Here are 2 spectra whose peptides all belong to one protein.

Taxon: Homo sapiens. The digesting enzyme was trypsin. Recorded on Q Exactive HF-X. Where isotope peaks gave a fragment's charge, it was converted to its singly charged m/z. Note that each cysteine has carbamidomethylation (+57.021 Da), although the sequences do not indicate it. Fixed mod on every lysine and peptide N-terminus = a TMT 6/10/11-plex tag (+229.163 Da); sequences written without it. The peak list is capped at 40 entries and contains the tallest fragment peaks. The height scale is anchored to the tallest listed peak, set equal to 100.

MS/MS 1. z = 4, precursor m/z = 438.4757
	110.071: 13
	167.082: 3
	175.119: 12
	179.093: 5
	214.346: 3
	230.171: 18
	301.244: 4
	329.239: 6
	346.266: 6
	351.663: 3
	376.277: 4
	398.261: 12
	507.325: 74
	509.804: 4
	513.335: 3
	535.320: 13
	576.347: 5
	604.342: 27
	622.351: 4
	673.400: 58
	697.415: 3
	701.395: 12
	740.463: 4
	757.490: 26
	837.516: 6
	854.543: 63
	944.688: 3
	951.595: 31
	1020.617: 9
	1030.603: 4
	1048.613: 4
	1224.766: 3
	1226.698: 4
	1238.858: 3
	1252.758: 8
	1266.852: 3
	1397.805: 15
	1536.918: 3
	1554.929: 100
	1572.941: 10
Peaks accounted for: 175.119: y1+ +R, 757.490: y4+ +PKQ, 854.543: y5+ +P, 951.595: y6+ +P, 329.239: b1+ +V, 740.463: y4-NH3+, 837.516: y5-NH3+, 1020.617: y7-H3PO4+, 398.261: b2-H3PO4+, 535.320: b3-H3PO4+, 351.663: b4-H3PO4++, 301.244: a1+, 110.071: imm(H), 230.171: intact tag
Proposed peptides:
#1 VS(ph)HS(ph)PPPKQR (confidence 0.99)

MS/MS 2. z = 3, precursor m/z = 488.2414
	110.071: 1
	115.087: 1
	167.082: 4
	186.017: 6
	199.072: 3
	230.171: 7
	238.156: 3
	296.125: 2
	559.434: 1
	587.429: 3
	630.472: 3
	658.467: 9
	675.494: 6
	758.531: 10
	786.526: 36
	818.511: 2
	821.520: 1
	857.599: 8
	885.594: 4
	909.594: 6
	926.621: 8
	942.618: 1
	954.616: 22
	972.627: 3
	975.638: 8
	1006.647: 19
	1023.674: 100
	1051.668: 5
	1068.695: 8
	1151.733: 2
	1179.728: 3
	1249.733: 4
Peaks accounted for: 186.017: y1+ +S(ph), 587.429: b1+ +K, 658.467: b2+ +A, 786.526: b3+ +Q, 885.594: b4+ +V, 954.616: b5-H3PO4+, 1051.668: b6-H3PO4+, 1179.728: b7-H3PO4+, 559.434: a1+, 630.472: a2+, 758.531: a3+, 857.599: a4+, 230.171: intact tag
Proposed peptides:
#1 KAQVS(ph)PQS(ph) (confidence 0.99)

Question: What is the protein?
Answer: Serine/arginine repetitive matrix protein 1 (SRRM1, Q8IYB3).

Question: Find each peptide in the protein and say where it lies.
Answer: VSHSPPPKQR (635-644), KAQVSPQS (897-904).

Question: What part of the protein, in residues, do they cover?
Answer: The peptides cover 18 of the 904 residues, i.e. 2%.